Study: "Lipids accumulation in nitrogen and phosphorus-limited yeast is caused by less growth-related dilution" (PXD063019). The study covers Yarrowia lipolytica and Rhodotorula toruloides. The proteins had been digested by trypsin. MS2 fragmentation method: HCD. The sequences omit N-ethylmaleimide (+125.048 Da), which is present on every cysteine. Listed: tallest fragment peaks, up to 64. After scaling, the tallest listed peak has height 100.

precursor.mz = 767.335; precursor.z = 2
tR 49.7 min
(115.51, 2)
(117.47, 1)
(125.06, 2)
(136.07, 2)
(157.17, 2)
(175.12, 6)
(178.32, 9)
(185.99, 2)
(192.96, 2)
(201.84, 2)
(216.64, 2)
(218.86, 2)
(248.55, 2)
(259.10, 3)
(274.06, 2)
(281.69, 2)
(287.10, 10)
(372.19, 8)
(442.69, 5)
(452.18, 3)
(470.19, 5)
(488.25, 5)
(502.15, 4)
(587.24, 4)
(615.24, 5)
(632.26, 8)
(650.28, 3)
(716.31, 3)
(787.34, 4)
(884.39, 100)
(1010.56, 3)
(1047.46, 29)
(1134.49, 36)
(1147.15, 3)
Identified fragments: y1 at 175.12; y4 at 488.25; y5 at 716.31; y6 at 787.34; y7 at 884.39; y8 at 1047.46; y9 at 1134.49; b3 at 287.10; b6 at 650.28; b5-NH3 at 470.19; b6-H2O at 632.26; a3 at 259.10; immonium Y at 136.07
Top candidate: GDNLSYPACPTDR
Probability: 0.99
Modifications: only the fixed ones; Theoretical neutral mass: 1532.6566 Da; Matched intensity: 76%; Bond coverage: 8 of 12; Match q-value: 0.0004; Stretches of unproven order: G1-N3, P10-D12